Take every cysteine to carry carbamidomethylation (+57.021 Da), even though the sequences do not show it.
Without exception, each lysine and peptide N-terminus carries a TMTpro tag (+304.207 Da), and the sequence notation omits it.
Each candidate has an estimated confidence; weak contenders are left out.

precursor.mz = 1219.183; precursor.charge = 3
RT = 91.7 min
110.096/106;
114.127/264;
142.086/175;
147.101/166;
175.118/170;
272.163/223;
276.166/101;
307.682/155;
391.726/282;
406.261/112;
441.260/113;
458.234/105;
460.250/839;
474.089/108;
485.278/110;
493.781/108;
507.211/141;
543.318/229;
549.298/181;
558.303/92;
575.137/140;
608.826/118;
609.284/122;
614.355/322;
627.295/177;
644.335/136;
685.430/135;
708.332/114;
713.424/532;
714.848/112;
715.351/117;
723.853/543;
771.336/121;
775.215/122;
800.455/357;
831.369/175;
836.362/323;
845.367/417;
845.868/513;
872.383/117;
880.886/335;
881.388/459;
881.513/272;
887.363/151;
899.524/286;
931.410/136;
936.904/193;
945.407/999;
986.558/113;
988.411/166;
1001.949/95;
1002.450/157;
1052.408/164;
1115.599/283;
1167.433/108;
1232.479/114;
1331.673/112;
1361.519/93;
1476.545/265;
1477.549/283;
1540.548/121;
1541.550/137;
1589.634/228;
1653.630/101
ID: THAVSVSETDDY(ph)AEIIDEEDTY(ph)TM(ox)PSTR
Match confidence: 99%
PTMs: phosphorylation on Y12, phosphorylation on Y22 and oxidation on M24
Calculated monoisotopic mass: 3654.5170 Da
Share of listed intensity explained: 84%
From protein: Focal adhesion kinase 1 (PTK2, Q05397)
Precursor neutral mass: 3654.527 Da
Stretches of unproven order: D17-E19, T21-Y22, T23-M24, P25-S26
Labelled peaks: 175.118 [y1], 276.166 [y2], 460.250 [y4], 708.332 [y6], 1052.408 [y8], 1167.433 [y9], 1540.548 [y12], 1653.630 [y13], 406.261 [b1], 543.318 [b2], 272.163 [b2++], 614.355 [b3], 307.682 [b3++], 713.424 [b4], 800.455 [b5], 899.524 [b6], 986.558 [b7], 493.781 [b7++], 1115.599 [b8], 558.303 [b8++], 608.826 [b9++], 1331.673 [b10], 723.853 [b11++], 845.367 [b12++], 880.886 [b13++], 945.407 [b14++], 1001.949 [b15++], 644.335 [y6-CH4SO], 887.363 [y7-CH4SO], 988.411 [y8-CH4SO], 1232.479 [y10-CH4SO], 1361.519 [y11-CH4SO], 1476.545 [y12-CH4SO], 391.726 [b5-H2O++], 881.513 [b6-H2O], 441.260 [b6-H2O++], 549.298 [b8-H2O++], 714.848 [b11-H2O++], 836.362 [b12-H2O++], 1589.634 [b24-H2O++], 685.430 [a4], 474.089 [int(DDY(ph))], 575.137 [int(TDDY(ph))], 715.351 [b11-H2O++ isotope], 845.868 [b12++ isotope], 881.388 [b13++ isotope], 1002.450 [b15++ isotope], 1477.549 [y12-CH4SO isotope], 1541.550 [y12 isotope]

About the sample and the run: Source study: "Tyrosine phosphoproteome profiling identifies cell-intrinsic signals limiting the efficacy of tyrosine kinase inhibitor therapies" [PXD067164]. Organism: Homo sapiens. Recorded for this sample: material: cultured cancer cells; medium: RPMI-1640 with 10% FBS; extract: phosphotyrosine peptide immunoprecipitation then Fe-NTA enrichment. The proteins were cleaved with trypsin. Note that the data were acquired on Orbitrap Exploris 480 with HCD fragmentation.